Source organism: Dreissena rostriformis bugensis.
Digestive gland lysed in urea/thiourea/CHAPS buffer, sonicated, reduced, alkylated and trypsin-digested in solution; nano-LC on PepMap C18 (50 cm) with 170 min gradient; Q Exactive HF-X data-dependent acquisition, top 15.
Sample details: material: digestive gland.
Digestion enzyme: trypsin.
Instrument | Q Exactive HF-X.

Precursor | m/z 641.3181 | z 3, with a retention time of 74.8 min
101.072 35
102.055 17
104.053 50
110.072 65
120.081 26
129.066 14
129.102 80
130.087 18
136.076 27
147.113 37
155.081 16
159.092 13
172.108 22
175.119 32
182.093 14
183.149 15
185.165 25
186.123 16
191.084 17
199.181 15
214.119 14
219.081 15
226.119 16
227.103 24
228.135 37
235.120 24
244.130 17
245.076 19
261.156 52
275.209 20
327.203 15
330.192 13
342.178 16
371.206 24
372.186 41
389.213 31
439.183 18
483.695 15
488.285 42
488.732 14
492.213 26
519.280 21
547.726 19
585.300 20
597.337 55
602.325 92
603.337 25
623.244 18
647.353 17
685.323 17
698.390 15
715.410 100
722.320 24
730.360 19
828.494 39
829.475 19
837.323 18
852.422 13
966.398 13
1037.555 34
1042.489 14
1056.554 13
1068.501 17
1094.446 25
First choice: MSM(ox)KEVDEQLLNVQNK
Confidence: tentative, 45%
Runners-up: MSM(ox)KEVDEQILNVQNK (tentative, 45%); M(ox)SMKEVDEQLLNVQNK (speculative, 5%)
What each peak is (best match):
| m/z | ion |
|---|---|
| 147.113 | y1 |
| 261.156 | y2 |
| 389.213 | y3 |
| 488.285 | y4 |
| 602.325 | y5 |
| 715.410 | y6 |
| 828.494 | y7 |
| 852.422 | y14^2 |
| 219.081 | b2 |
| 623.244 | b5 |
| 722.320 | b6 |
| 966.398 | b8 |
| 483.695 | b8^2 |
| 1094.446 | b9 |
| 547.726 | b9^2 |
| 129.102 | y1-18 |
| 130.087 | y1-17 |
| 244.130 | y2-17 |
| 371.206 | y3-18 |
| 372.186 | y3-17 |
| 585.300 | y5-17 |
| 698.390 | y6-17 |
| 191.084 | a2 |
| 186.123 | internal NV-28 |
| 214.119 | internal NV |
| 228.135 | internal LN |
| 245.076 | internal DE |
| 327.203 | internal LNV |
| 342.178 | internal NVQ |
| 492.213 | internal SM(ox)KE |
| 101.072 | imm Q |
| 102.055 | imm E |
| 104.053 | imm M |